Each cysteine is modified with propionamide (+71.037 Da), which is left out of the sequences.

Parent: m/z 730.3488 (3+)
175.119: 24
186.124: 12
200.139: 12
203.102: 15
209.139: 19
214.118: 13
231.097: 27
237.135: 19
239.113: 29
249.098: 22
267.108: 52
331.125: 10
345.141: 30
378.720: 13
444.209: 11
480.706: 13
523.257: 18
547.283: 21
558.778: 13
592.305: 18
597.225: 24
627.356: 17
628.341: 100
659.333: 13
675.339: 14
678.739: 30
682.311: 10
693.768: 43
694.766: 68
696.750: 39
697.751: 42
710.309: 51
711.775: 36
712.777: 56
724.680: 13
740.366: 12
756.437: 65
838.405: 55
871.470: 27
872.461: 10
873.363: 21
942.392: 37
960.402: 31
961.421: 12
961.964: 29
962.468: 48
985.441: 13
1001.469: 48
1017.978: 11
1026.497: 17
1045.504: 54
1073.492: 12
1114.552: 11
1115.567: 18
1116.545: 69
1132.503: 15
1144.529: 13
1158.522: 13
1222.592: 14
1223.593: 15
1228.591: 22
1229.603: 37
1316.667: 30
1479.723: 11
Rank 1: HESENLYSIACDKPQQ(+0.98)VR
Confidence: 0.50
Could also be: HESENLYSIACDKPQ(+0.98)QVR 0.45
The peaks do not settle the modification site.
Protein: Collagen alpha-2(VI) chain (COL6A2, P12110)
Observed mass: 2188.025 Da
What each peak is for the leading candidate: 175.12 (y1) | 239.11 (a2) | 249.10 (b2-18) | 267.11 (b2) | 331.13 (internal SEN) | 378.72 (y6^2) | 444.21 (internal SENL) | 480.71 (b8^2) | 523.26 (y8^2) | 558.78 (y9^2) | 597.23 (b5) | 628.34 (y5) | 682.31 (a6) | 710.31 (b6) | 724.68 (precursor-17^3) | 740.37 (y12^2) | 756.44 (y6) | 871.47 (y7) | 873.36 (b7) | 942.39 (b8-18) | 960.40 (b8) | 961.96 (y16^2) | 962.47 (y16^2 isotope) | 1017.98 (y17-17^2) | 1026.50 (y17^2) | 1045.50 (y8) | 1073.49 (b9) | 1116.55 (y9) | 1144.53 (b10) | 1316.67 (y11) | 1479.72 (y12)

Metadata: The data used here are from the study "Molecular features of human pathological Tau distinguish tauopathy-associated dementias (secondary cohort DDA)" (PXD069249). Species of origin: Homo sapiens. Brain homogenised, sarkosyl-insoluble fraction isolated, FASP digestion with trypsin, C18 desalting; nanoLC (120 min gradient, C18) on Q Exactive, label-free DDA with HCD. Recorded for this sample: material: brain tissue, Brodmann area 39; extract: sarkosyl-insoluble fraction; clinical group: progressive supranuclear palsy. The enzyme used for digestion was trypsin. Spectra from Q Exactive HF, fragmentation method HCD.